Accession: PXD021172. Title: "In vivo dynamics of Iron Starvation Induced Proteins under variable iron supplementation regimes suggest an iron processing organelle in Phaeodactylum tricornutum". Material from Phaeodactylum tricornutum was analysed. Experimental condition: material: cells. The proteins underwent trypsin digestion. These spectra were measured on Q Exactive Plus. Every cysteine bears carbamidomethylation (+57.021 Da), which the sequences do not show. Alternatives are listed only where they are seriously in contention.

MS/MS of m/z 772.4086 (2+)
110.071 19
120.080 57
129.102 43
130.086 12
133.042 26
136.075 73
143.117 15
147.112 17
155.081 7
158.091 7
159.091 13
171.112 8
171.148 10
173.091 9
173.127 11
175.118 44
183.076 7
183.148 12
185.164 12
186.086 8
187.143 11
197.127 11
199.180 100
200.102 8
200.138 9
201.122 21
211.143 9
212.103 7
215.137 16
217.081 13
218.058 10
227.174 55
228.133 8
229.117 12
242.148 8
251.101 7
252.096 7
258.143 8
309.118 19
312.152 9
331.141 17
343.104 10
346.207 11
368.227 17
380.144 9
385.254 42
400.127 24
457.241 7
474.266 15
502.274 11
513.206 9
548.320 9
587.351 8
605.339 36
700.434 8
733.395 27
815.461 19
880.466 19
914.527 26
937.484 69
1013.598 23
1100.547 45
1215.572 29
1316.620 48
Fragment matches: 147.112: y1; 346.207: y3; 474.266: y4; 587.351: y5; 700.434: y6; 815.461: y7; 914.527: y8; 1013.598: y9; 129.102: y1-H2O; 130.086: y1-NH3; 258.143: y2-NH3; 457.241: y4-NH3; 183.076: b2-H2O; 343.104: b3-H2O; 400.127: b4-H2O; 513.206: b5-H2O; 173.091: a2; 133.042: immonium C(cam)
Best hit: EACGLVVDLIQAQK
Reliability: 0.99
Modified residues: only the fixed ones; Elemental formula: C66H114N18O22S; Monoisotopic mass: 1542.8076 Da; Bond coverage: 8 of 13; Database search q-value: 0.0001; Species: Phaeodactylum tricornutum; Observed mass: 1542.803 Da; Order not shown by the fragments: E1-L5, A12-Q13
Likely also present: LLTDYGFQGYPLR (2+), giving 175.118: y1; 227.174: b2; 385.254: y3; 548.320: y4; 605.339: y5; 733.395: y6; 880.466: y7; 937.484: y8; 1100.547: y9; 1215.572: y10; 1316.620: y11